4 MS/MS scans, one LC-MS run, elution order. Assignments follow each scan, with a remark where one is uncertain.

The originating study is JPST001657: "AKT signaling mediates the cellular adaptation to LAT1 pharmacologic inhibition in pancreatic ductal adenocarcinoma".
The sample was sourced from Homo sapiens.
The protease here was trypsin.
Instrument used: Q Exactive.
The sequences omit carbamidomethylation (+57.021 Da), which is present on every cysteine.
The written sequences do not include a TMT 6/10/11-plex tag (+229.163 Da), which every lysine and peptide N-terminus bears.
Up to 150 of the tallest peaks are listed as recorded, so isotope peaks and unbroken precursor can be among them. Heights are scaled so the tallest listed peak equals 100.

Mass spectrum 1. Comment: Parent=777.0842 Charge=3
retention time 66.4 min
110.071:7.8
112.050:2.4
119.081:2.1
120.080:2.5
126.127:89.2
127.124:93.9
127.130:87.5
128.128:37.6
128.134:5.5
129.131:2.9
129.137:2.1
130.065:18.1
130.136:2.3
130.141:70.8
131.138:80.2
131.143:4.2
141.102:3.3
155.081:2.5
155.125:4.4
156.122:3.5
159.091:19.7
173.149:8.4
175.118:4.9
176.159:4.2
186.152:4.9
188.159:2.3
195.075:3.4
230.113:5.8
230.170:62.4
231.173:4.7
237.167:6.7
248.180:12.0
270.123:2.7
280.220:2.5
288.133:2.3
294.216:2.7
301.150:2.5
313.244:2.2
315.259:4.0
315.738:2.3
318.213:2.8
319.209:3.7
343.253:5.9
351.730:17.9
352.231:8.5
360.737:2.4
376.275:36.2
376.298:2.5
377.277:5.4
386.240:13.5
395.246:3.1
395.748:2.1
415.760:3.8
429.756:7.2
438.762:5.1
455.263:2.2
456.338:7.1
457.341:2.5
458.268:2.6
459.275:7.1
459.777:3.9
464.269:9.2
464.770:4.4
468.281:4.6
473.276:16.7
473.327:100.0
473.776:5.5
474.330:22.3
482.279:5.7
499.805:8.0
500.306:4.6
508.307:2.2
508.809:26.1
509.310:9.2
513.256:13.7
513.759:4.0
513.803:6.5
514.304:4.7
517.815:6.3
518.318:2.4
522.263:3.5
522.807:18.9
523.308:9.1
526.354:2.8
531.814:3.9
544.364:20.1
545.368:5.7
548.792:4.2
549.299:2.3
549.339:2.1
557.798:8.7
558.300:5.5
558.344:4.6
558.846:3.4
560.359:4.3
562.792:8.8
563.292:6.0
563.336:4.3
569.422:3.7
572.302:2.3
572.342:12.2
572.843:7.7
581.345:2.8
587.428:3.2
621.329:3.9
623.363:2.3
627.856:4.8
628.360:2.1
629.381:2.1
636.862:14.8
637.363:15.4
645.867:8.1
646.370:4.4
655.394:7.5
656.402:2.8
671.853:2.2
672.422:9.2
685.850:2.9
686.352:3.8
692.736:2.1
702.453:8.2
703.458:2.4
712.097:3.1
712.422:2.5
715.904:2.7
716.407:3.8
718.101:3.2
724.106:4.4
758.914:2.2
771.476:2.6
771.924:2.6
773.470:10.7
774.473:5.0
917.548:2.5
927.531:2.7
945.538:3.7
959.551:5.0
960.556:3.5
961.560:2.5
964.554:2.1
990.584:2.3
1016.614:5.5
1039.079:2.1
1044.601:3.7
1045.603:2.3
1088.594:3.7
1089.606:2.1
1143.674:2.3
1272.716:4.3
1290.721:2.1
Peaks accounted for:
y(1)	376.275
y(2)	473.327
y(2)++	237.167
y(3)	544.364
y(4)	672.422
y(5)	773.470
y(6)	959.551
y(7)	1088.594
b(1)	587.428
b(1)++	294.216
b(2)	702.453
b(2)++	351.730
b(5)++	522.263
b(7)++	621.329
b(8)++	685.850
y(3)-H2O	526.354
y(4)-NH3	655.394
b(3)-H3PO4	771.476
b(3)-H3PO4++	386.240
b(4)-H3PO4++	429.756
b(5)-H3PO4	945.538
b(5)-H3PO4++	473.276
b(5)-H2O++	513.256
b(6)-H3PO4	1044.601
b(6)-H3PO4++	522.807
b(6)-H2O++	562.792
b(7)-H3PO4	1143.674
b(7)-H3PO4++	572.342
b(8)-H3PO4	1272.716
b(8)-H3PO4++	636.862
TQ internal	230.113
WT-H2O internal	270.123
WT internal	288.133
TQA internal	301.150
imm(W)	159.091
intact tag	230.170
reporter ion	126.127
reporter ion	127.124
reporter ion	127.130
reporter ion	128.128
reporter ion	128.134
reporter ion	129.131
reporter ion	129.137
reporter ion	130.136
reporter ion	130.141
reporter ion	131.138
reporter ion	131.143
intact tag 13C	231.173
b(2)++ 13C	352.231
y(1) 13C	377.277
b(5)-H3PO4++ 13C	473.776
y(2) 13C	474.330
b(5)-H2O++ 13C	513.759
b(6)-H3PO4++ 13C	523.308
y(3) 13C	545.368
b(6)-H2O++ 13C	563.292
b(7)-H3PO4++ 13C	572.843
b(8)-H3PO4++ 13C	637.363
y(4)-NH3 13C	656.402
b(8)++ 13C	686.352
b(2) 13C	703.458
y(5) 13C	774.473
y(6) 13C	960.556
y(6) 13C2	961.560
b(6)-H3PO4 13C	1045.603
y(7) 13C	1089.606
Peptide: KDS(+79.97)SSVVEWTQAPK, probability 50%; alternatively KDSSS(+79.97)VVEWTQAPK, probability 25%; alternatively KDSS(+79.97)SVVEWTQAPK, probability 20%
Species: Homo sapiens | Observed mass: 2328.231 Da

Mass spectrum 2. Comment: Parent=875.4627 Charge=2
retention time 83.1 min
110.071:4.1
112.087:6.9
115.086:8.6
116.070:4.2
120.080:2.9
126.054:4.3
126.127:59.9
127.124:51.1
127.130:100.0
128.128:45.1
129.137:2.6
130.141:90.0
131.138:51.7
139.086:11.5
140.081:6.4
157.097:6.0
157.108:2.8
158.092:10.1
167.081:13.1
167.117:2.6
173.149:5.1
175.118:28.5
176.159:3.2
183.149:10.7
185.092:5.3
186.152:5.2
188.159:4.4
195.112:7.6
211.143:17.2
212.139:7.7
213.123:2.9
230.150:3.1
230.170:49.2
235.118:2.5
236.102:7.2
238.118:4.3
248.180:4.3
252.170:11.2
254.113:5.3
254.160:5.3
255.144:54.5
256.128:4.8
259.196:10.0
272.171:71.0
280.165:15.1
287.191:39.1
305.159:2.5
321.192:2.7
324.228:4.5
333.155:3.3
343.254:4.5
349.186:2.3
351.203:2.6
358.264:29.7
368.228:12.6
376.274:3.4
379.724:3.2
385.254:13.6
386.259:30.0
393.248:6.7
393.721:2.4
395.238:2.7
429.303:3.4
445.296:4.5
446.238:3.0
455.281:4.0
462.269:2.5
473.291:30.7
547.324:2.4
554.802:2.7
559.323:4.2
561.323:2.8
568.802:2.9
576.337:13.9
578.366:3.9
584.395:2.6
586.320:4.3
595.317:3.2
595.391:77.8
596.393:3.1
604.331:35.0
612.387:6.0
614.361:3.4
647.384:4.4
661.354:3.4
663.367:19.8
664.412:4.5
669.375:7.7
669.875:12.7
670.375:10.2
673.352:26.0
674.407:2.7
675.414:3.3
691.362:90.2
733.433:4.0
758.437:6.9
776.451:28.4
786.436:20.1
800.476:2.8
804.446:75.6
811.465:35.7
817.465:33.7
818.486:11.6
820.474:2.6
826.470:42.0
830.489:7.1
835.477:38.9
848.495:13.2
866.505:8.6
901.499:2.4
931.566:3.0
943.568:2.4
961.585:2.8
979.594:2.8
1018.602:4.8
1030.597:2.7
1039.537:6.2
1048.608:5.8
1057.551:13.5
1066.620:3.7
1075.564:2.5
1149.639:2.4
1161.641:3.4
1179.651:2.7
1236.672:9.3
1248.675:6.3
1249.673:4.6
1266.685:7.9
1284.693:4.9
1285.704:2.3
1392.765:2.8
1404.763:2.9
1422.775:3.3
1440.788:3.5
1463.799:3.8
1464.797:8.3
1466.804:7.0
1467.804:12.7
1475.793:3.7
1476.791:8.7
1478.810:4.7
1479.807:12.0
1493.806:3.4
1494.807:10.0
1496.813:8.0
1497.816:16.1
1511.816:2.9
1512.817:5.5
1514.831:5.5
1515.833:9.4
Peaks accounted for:
y(1)	175.118
y(2)	272.171
y(3)	385.254
y(5)	595.391
b(1)	287.191
b(2)	386.259
b(3)	473.291
b(4)	604.331
b(5)	691.362
b(6)	804.446
b(7)	901.499
y(1)-H2O	157.108
y(1)-NH3	158.092
y(2)-H2O	254.160
y(2)-NH3	255.144
y(3)-NH3	368.228
y(5)-NH3	578.366
y(6)-H3PO4	664.412
y(8)-H3PO4	848.495
y(9)-H3PO4	961.585
y(10)-H3PO4	1048.608
y(11)-H3PO4	1179.651
y(12)-H3PO4	1266.685
b(3)-H2O	455.281
b(4)-H2O	586.320
b(5)-H2O	673.352
b(6)-H2O	786.436
b(9)-H3PO4	1057.551
a(1)	259.196
a(2)	358.264
a(3)	445.296
a(4)	576.337
a(5)	663.367
a(6)	776.451
parent-H3PO4++	826.470
PS-CO internal	157.097
PS-H2O internal	167.081
LP-CO internal	183.149
PS internal	185.092
LP internal	211.143
PLL internal	324.228
imm(R-NH3)	112.087
intact tag	230.170
reporter ion	126.127
reporter ion	127.124
reporter ion	127.130
reporter ion	128.128
reporter ion	129.137
reporter ion	130.141
reporter ion	131.138
y(5) 13C	596.393
Peptide: GVSMSLPSS(+79.97)PLLPR, probability 90%; alternatively GVSMSLPS(+79.97)SPLLPR, probability 5%
Mods: phosphorylation on S9 | Species: Homo sapiens | Observed mass: 1748.911 Da | Stretches of unproven order: S8-S9, P10-L11

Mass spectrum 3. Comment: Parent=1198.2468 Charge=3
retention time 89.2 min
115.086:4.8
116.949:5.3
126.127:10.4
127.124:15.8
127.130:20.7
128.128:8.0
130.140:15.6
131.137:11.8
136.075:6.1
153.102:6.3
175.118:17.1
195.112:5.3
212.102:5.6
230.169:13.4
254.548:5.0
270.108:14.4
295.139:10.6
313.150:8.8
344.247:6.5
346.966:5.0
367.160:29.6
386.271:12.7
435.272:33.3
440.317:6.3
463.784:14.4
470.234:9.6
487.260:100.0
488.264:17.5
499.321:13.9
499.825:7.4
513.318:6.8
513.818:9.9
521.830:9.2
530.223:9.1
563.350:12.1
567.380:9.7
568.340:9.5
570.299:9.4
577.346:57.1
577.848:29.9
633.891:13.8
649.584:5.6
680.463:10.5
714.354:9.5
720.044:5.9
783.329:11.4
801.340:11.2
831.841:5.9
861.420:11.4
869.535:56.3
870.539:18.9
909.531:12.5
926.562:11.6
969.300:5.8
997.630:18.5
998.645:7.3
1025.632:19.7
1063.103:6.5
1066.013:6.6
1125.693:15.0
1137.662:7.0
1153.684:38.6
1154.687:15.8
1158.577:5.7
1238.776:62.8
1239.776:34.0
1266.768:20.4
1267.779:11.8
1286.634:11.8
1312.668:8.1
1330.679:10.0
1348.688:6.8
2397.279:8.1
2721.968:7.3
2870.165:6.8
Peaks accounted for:
y(1)	175.118
y(5)	487.260
b(1)	386.271
b(6)	869.535
b(6)++	435.272
b(7)	926.562
b(7)++	463.784
b(8)	1025.632
b(8)++	513.318
b(9)	1153.684
b(9)++	577.346
b(10)	1266.768
b(10)++	633.891
y(5)-NH3	470.234
y(6)-H3PO4	570.299
y(14)-H3PO4	1330.679
b(3)-NH3	567.380
b(4)-NH3	680.463
b(7)-NH3	909.531
b(9)-H2O++	568.340
a(8)	997.630
a(9)	1125.693
a(10)	1238.776
PP internal	195.112
PGG internal	212.102
PGD internal	270.108
PGGT internal	313.150
PPGD internal	367.160
PPGDY internal	530.223
imm(Y)	136.075
intact tag	230.169
reporter ion	126.127
reporter ion	127.124
reporter ion	127.130
reporter ion	128.128
reporter ion	130.140
reporter ion	131.137
y(5) 13C	488.264
b(9)++ 13C	577.848
b(6) 13C	870.539
b(9) 13C	1154.687
a(10) 13C	1239.776
b(10) 13C	1267.779
Peptide: RVVLGDGVQLPPGDYSTT(+79.97)PGGTLFSTT(+79.97)PGGTR, probability 20%; alternatively RVVLGDGVQLPPGDY(+79.97)STTPGGTLFSTT(+79.97)PGGTR, probability 10%; alternatively RVVLGDGVQLPPGDYS(+79.97)TT(+79.97)PGGTLFSTTPGGTR, probability 10%; alternatively RVVLGDGVQLPPGDYS(+79.97)TTPGGTLFSTT(+79.97)PGGTR, probability 10%
Observed mass: 3591.719 Da

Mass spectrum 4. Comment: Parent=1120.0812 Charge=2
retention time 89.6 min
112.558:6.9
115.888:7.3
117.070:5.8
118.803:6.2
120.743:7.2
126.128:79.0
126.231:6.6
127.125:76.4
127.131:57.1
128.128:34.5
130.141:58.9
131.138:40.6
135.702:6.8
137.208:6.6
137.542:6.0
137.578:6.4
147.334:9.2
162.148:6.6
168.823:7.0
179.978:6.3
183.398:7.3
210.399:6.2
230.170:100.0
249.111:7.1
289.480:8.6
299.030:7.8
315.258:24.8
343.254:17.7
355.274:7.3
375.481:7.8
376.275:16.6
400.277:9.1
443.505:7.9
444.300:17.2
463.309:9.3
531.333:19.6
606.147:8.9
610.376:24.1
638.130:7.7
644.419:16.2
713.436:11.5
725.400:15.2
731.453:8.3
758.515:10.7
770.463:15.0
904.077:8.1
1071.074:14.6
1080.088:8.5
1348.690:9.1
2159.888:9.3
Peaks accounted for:
y(1)	376.275
y(2)	463.309
y(3)	610.376
y(4)	725.400
b(1)	343.254
b(2)	444.300
b(3)	531.333
b(4)	644.419
b(5)	731.453
b(5)-H2O	713.436
a(1)	315.258
intact tag	230.170
reporter ion	126.128
reporter ion	127.125
reporter ion	127.131
reporter ion	128.128
reporter ion	130.141
reporter ion	131.138
Peptide: ITSLSS(+79.97)SLDTSLDFSK, probability 35%; alternatively ITSLSSS(+79.97)LDTSLDFSK, probability 30%; alternatively ITSLSSSLDT(+79.97)SLDFSK, probability 20%; alternatively ITSLSSSLDTS(+79.97)LDFSK, probability 10%
Species: Homo sapiens | Observed mass: 2238.148 Da